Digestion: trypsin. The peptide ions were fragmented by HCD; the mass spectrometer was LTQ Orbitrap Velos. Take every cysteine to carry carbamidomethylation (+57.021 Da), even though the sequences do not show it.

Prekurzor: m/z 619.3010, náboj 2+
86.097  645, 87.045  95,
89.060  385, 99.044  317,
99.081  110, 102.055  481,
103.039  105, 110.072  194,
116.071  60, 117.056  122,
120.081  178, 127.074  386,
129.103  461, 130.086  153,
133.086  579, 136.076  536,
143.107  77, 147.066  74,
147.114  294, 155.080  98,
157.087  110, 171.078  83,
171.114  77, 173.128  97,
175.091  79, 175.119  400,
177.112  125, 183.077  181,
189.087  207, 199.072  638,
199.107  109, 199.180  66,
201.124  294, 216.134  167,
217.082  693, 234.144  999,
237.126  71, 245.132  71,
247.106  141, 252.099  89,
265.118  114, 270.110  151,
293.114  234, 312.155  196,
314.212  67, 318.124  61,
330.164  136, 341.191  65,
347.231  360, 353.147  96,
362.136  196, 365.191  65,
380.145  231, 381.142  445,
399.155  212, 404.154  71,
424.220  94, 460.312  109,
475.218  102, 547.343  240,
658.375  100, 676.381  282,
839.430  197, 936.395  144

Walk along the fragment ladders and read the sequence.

The precursor at m/z 619.3010 with charge 2+ has a neutral mass of 1236.587 Da.

Beginning at water plus a proton (19.018), read the y ions from the C-terminus:
y1 147.114: +128.096 = K
y2 234.144: +87.030 = S
y3 347.231: +113.087 = L/I
y4 460.312: +113.081 = L/I
y5 547.343: +87.031 = S
y6 676.381: +129.038 = E
Remainder from the last y ion to MH+: 561.21 = an unread stretch

b series from the N-terminal end, starting value H+ (1.007):
b 183.077: +182.070 = an unread stretch
b 270.110: +87.033 = S
b 399.155: +129.045 = E

Joining the ladders at b 399.155 and y 676.381: 163.07 = Y

That gives [182.070]SEYESLLSK; these steps do not settle the rest. I and L are not distinguished.

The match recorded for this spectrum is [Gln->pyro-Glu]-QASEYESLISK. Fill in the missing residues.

182.070: [Gln->pyro-Glu]-QA, 182.069 by calculation
Calculated mass 1236.587 Da; observed 1236.587 Da.

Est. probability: 0.99
Annotated peaks:
y_2: 234.144
immonium L/I: 86.097
immonium Y: 136.076
immonium E: 102.055
y_1-H2O: 129.103
b_4-H2O: 381.142
y_3: 347.231
y_1: 147.114
y_6: 676.381
y_5: 547.343
internal SEY: 380.145
b_4: 399.155
internal ESL-H2O: 312.155
internal SEY-H2O: 362.136
b_2: 183.077
y_2-H2O: 216.134
y_1-NH3: 130.086
b_3: 270.110
internal ESL: 330.164
y_4: 460.312
y_6-H2O: 658.375
a_2: 155.080
b_3-H2O: 252.099